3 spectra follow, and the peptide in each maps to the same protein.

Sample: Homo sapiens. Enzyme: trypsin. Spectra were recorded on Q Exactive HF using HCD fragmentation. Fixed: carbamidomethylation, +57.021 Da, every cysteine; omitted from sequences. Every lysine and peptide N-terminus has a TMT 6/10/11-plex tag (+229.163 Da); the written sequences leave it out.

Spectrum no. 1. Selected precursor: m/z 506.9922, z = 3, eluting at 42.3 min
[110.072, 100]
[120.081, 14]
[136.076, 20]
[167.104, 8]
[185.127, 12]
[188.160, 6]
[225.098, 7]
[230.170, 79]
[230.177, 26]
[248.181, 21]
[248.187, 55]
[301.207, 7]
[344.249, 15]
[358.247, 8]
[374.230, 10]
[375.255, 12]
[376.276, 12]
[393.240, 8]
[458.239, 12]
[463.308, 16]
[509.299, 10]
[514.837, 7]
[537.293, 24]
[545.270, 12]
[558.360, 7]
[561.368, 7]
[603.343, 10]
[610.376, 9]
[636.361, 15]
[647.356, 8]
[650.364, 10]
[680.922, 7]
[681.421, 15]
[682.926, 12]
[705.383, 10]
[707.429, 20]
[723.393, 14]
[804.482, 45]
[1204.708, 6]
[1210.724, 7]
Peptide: AGKPPFSK
Certainty: very strong
Matched peaks:
mz,ion
230.170,intact tag
804.482,y5
707.429,y4
463.308,y2
120.081,immonium F
376.276,y1
610.376,y3
358.247,b3++
301.207,b1

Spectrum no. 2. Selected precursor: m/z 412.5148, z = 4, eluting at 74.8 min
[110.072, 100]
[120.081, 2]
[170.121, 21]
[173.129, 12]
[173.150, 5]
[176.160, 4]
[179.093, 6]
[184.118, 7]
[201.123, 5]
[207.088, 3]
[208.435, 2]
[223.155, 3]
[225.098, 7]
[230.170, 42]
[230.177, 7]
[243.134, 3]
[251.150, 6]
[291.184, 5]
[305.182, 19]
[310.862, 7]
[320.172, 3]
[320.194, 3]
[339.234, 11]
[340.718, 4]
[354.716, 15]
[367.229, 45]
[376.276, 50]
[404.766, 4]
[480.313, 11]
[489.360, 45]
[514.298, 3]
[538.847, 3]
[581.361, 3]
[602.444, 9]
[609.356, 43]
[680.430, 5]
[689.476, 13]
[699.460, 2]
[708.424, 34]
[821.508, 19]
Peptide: HLEVLHSLLK
Certainty: very strong
Matched peaks:
mz,ion
110.072,immonium H
376.276,y1
367.229,b1
489.360,y2
609.356,b3
230.170,intact tag
708.424,b4
305.182,b3++
821.508,b5
354.716,b4++
689.476,y4
173.129,int. SL-CO
480.313,b2
339.234,a1
602.444,y3
184.118,b1++
225.098,int. HS
251.150,int. LH
201.123,int. SL
680.430,a4
404.766,y5-H2O++
207.088,int. HS-H2O
320.194,b6+++
243.134,int. LE
581.361,a3
514.298,b7-H2O++
223.155,int. LH-CO

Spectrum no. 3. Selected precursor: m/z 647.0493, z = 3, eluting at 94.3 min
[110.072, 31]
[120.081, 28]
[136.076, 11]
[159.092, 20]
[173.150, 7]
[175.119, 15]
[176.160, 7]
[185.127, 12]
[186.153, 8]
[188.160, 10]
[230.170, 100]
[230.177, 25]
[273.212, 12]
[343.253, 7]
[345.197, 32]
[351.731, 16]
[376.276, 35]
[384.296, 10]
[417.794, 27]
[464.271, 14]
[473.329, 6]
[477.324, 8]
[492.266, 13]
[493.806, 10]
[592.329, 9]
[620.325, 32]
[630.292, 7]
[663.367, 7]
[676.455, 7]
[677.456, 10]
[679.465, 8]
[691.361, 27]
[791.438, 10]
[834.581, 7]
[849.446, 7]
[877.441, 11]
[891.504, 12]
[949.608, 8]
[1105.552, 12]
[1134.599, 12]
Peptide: DFQAWLDTKK
Certainty: very strong
Matched peaks:
mz,ion
230.170,intact tag
376.276,y1
620.325,b3
345.197,b1
120.081,immonium F
691.361,b4
417.794,y3++
159.092,immonium W
464.271,a2
492.266,b2
1105.552,b7
877.441,b5
592.329,a3
949.608,y4
834.581,y3
849.446,a5
663.367,a4

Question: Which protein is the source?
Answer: Dystonin (DST, Q03001).